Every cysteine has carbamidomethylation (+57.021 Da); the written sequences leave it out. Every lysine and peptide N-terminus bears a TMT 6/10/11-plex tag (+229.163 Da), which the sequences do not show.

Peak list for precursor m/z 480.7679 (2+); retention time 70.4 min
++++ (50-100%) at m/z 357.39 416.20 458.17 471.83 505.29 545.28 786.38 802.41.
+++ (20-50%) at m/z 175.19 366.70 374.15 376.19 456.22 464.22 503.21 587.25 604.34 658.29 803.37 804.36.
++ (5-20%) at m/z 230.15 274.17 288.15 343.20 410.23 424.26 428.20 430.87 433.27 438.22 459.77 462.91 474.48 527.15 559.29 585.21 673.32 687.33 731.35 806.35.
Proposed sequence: EGAGEIR 50%; EGEGALR 5%; another sequence or form 45%
More than one peptide fits the precursor and some of the fragments.
Peak identities, taking the likeliest candidate: y1 = 175.19, y2 = 288.15, b2 = 416.20, precursor-H2O++ = 471.83, y4 = 474.48, y5 = 545.28, y6-NH3 = 585.21, b5 = 673.32, b6 = 786.38

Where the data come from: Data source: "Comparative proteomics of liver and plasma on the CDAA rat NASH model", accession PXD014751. The sample was obtained from Rattus norvegicus. Sample conditions: strain: Han Wistar (RjHan:WI); time: 12 weeks on diet; diet: CDAA and CSAA animals mixed in one TMT plex. The sample was digested using trypsin. Acquired on Orbitrap Fusion Lumos with CID. Expect fragment mass errors of up to 0.5 m/z.